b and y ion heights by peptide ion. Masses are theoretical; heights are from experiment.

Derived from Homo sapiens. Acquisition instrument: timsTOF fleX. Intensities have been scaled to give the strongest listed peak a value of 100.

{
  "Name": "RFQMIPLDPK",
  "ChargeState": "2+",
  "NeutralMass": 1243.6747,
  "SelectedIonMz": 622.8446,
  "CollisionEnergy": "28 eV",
  "mzs": [244.166,359.193,569.329,676.360,773.413,886.497,1001.524],
  "intensities": [100.0,36.3,37.5,35.1,41.7,31.5,76.8],
  "annotation": ["y2+","y3+","y5+","b5+","b6+","b7+","b8+"]
}

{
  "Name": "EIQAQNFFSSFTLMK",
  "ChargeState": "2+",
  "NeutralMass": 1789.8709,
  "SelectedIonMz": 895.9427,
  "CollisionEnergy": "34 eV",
  "mzs": [278.153,371.193,391.237,442.230,492.285,570.288,639.353,684.331,726.385,813.417,831.400,960.486,978.468,1107.554,1221.597,1349.656,1420.693,1513.732],
  "intensities": [72.4,100.0,71.0,36.8,64.5,60.5,11.8,80.3,96.0,47.4,47.4,17.1,82.9,57.9,35.5,23.7,61.9,55.3],
  "annotation": ["y2+","b3+","y3+","b4+","y4+","b5+","y5+","b6+","y6+","y7+","b7+","y8+","b8+","y9+","y10+","y11+","y12+","b13+"]
}

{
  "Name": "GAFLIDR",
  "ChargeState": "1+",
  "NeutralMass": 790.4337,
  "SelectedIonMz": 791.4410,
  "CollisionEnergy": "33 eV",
  "mzs": [389.218,403.230,516.314,617.329,663.382],
  "intensities": [73.1,57.7,80.8,52.6,100.0],
  "annotation": ["b4+","y3+","y4+","b6+","y5+"]
}

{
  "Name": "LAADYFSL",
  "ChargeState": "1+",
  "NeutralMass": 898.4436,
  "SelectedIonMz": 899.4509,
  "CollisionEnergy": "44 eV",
  "mzs": [529.266,534.256,644.293,681.324,715.330,768.356],
  "intensities": [68.6,66.3,69.7,100.0,61.8,87.6],
  "annotation": ["y4+","b5+","y5+","b6+","y6+","b7+"]
}

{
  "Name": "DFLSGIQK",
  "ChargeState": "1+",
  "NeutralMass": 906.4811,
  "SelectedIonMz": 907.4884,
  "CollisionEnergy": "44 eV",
  "mzs": [376.187,388.255,445.277,520.240,532.309,633.324,645.393,761.383,792.461],
  "intensities": [86.0,55.8,69.8,64.0,100.0,91.8,39.5,31.4,74.4],
  "annotation": ["b3+","y3+","y4+","b5+","y5+","b6+","y6+","b7+","y7+"]
}

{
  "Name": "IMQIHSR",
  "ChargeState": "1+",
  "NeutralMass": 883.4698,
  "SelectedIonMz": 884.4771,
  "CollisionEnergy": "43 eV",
  "mzs": [512.294,623.333,640.353,710.365,771.393],
  "intensities": [100.0,100.0,93.3,74.7,81.3],
  "annotation": ["y4+","b5+","y5+","b6+","y6+"]
}

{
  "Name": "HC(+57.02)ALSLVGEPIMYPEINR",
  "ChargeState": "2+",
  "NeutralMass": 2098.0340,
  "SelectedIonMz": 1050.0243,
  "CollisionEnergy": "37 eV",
  "mzs": [531.289,628.341,781.403,791.405,922.445],
  "intensities": [46.7,70.8,100.0,21.7,55.8],
  "annotation": ["y4+","y5+","b7+","y6+","y7+"]
}